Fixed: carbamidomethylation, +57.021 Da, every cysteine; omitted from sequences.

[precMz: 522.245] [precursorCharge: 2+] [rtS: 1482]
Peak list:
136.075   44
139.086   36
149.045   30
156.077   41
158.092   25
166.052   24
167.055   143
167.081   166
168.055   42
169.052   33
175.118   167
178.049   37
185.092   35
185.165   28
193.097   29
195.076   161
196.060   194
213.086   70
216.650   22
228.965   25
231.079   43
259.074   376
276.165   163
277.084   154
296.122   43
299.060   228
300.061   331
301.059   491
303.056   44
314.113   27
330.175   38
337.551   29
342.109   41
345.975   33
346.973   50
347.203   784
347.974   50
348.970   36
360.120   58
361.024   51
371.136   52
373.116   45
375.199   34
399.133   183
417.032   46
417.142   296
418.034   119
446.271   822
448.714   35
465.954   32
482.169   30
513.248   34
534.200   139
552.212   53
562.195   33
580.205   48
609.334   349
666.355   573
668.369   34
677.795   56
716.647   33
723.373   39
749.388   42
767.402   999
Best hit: EM(ox)TGYVATR - very strong
PTMs: oxidation on M2 | Molecular formula: C43H70N12O16S | Calculated monoisotopic mass: 1042.4753 Da | Observed mass: 1042.475 Da | Order not shown by the fragments: E1-M2
Peak assignments:
ion	m/z
y1	175.118
y2	276.165
y3	347.203
y4	446.271
y5	609.334
y6	666.355
y7	767.402
b2	277.084
y1-NH3	158.092
y3-NH3	330.175
y7-H2O	749.388
y7-H2O 2+	375.199
y8-H2O 2+	448.714
b2-CH4SO	213.086
b2-H2O	259.074
b3-H2O	360.120
b4-H2O	417.142
b5-H2O	580.205
Imm-Y	136.075

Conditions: The biological material was derived from Homo sapiens. Dissociation method: HCD.